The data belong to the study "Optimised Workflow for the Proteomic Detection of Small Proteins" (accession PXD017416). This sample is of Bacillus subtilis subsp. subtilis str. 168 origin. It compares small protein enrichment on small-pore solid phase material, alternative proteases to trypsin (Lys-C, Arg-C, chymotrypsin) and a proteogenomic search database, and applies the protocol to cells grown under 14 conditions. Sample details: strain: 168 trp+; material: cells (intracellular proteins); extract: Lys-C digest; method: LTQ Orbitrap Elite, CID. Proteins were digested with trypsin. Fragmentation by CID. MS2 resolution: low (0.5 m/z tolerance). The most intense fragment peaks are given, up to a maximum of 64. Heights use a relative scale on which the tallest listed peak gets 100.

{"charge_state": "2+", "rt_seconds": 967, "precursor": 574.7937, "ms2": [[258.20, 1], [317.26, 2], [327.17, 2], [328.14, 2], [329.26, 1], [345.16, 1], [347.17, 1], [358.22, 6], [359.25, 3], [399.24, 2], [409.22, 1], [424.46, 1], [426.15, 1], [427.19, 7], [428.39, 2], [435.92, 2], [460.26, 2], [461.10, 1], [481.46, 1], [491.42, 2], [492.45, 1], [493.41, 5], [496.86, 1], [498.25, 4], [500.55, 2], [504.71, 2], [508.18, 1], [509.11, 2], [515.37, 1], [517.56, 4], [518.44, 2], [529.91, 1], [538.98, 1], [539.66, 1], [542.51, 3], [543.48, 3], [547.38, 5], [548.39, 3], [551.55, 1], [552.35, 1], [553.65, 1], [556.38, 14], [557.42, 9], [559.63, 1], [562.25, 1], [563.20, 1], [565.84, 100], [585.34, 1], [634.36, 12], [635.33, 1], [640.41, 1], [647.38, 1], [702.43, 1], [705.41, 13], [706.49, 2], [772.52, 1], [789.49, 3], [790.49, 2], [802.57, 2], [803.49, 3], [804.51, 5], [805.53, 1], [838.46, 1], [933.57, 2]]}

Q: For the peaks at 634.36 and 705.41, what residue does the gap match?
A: Observed 71.05, residue mass 71.04, matched to alanine (A).

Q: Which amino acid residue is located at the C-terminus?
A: Lysine (K).

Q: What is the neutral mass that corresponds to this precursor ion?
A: 1147.573 Da. Working: subtract the proton mass 1.00728 from the m/z, then multiply by 2.

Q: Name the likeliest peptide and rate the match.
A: QSEVASSIEAK (near certain, 99%)

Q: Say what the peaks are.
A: 547.38: y5, 634.36: y6 +S, 705.41: y7 +A, 804.51: y8 +V, 802.57: b8, 328.14: b3-NH3, 427.19: b4-NH3, 498.25: b5-NH3, 565.84: precursor-H2O++, 428.39: b4-NH3 M+1, 635.33: y6 M+1, 706.49: y7 M+1, 805.53: y8 M+1

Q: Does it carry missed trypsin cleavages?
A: Zero missed sites.

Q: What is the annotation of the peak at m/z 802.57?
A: m/z 802.57 represents b8, namely the first 8 residues (QSEVASSI), charge 1+.